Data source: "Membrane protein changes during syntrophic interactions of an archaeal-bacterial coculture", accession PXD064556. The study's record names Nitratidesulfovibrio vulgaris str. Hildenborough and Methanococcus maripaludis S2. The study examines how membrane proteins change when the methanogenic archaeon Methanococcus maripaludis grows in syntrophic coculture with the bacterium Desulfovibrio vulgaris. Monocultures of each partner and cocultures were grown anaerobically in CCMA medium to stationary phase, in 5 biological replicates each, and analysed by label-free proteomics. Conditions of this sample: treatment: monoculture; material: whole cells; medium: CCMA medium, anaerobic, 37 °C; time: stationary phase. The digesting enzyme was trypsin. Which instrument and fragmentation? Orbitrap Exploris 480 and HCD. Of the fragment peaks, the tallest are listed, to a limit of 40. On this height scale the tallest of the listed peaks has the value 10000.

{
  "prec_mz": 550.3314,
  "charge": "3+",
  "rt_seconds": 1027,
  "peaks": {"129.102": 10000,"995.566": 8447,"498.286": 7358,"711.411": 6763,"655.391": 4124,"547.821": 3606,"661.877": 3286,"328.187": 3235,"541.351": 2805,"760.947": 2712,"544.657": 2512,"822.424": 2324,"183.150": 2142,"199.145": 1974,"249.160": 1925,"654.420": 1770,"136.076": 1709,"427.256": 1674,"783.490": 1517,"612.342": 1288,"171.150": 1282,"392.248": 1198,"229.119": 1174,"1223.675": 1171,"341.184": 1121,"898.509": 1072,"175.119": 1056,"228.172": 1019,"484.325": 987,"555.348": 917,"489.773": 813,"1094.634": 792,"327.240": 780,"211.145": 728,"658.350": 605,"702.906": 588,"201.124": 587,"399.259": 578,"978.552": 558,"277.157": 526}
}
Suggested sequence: KVVVEVPDKNGPIVR, probability 99%
Chemical formula: C74H129N21O21; Share of listed intensity explained: 76%; Bonds covered: 12 of 14; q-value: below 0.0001; Species: Methanococcus maripaludis; Residues the ladder does not order: P12-V14
Peak assignments: 175.119 -> y_1; 484.325 -> y_4; 541.351 -> y_5; 655.391 -> y_6; 783.490 -> y_7; 392.248 -> y_7++; 898.509 -> y_8; 995.566 -> y_9; 498.286 -> y_9++; 1094.634 -> y_10; 547.821 -> y_10++; 1223.675 -> y_11; 612.342 -> y_11++; 661.877 -> y_12++; 711.411 -> y_13++; 760.947 -> y_14++; 228.172 -> b_2; 327.240 -> b_3; 555.348 -> b_5; 654.420 -> b_6; 489.773 -> y_9-NH3++; 211.145 -> b_2-NH3; 544.657 -> precursor-NH3+++; 171.150 -> internal VV-CO; 199.145 -> internal VV; 201.124 -> internal VE-CO; 229.119 -> internal VE; 328.187 -> internal VVE; 341.184 -> internal PDK; 427.256 -> internal VVVE